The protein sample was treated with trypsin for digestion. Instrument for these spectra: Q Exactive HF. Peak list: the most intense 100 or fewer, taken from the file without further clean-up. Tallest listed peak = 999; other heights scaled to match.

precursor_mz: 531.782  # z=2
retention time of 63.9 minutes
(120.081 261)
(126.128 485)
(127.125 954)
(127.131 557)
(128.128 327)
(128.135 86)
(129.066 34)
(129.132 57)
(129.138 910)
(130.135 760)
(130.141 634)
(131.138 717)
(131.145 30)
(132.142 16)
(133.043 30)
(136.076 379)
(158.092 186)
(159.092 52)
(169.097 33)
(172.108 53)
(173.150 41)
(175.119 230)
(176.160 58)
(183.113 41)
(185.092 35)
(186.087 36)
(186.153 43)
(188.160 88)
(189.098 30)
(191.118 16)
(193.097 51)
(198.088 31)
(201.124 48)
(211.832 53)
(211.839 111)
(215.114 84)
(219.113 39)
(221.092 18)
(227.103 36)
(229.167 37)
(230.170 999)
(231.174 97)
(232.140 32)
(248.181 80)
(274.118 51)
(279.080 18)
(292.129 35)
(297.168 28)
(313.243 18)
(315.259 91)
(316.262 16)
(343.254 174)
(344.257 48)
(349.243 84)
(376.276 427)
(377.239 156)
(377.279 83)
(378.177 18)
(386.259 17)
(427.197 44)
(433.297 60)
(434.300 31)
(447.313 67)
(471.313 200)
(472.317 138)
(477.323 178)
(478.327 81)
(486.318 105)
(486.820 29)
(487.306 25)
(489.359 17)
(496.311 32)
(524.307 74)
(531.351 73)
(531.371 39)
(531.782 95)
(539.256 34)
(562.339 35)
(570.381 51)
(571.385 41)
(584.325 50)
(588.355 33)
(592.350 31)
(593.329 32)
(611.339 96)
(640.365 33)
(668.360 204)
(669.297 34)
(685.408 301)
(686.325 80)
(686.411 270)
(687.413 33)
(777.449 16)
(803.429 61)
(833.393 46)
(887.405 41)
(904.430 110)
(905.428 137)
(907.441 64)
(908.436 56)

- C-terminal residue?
  Residue: arginine (R).

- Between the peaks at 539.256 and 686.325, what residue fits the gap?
  The gap equals 147.069 and corresponds to phenylalanine (F), which has a residue mass of 147.068.

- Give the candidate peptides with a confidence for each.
  1. [+229.1629]-FFSGYGR (0.99)

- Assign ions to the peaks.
  m/z 120.081: imm. F
m/z 126.128: reporter ion
m/z 127.125: reporter ion
m/z 127.131: reporter ion
m/z 128.128: reporter ion
m/z 128.135: reporter ion
m/z 129.132: reporter ion
m/z 129.138: reporter ion
m/z 130.135: reporter ion
m/z 130.141: reporter ion
m/z 131.138: reporter ion
m/z 131.145: reporter ion
m/z 132.142: reporter ion iso1
m/z 136.076: imm. Y
m/z 158.092: y1-NH3
m/z 175.119: y1
m/z 215.114: y2-NH3
m/z 230.170: cleaved tag
m/z 231.174: cleaved tag iso1
m/z 232.140: y2
m/z 274.118: FSG-H2O internal
m/z 292.129: FSG internal
m/z 349.243: a1
m/z 377.239: b1
m/z 378.177: y3-NH3
m/z 496.311: a2
m/z 524.307: b2
m/z 531.782: precursor++
m/z 539.256: y5
m/z 593.329: b3-H2O
m/z 611.339: b3
m/z 640.365: a4
m/z 668.360: b4
m/z 669.297: y6-NH3
m/z 686.325: y6

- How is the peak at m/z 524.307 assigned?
  m/z 524.307, ion b2, the first 2 residues (FF), charge 1+.

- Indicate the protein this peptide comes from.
  Serine/arginine-rich splicing factor 6 (Srsf6, Q3TWW8), residues 21 to 27.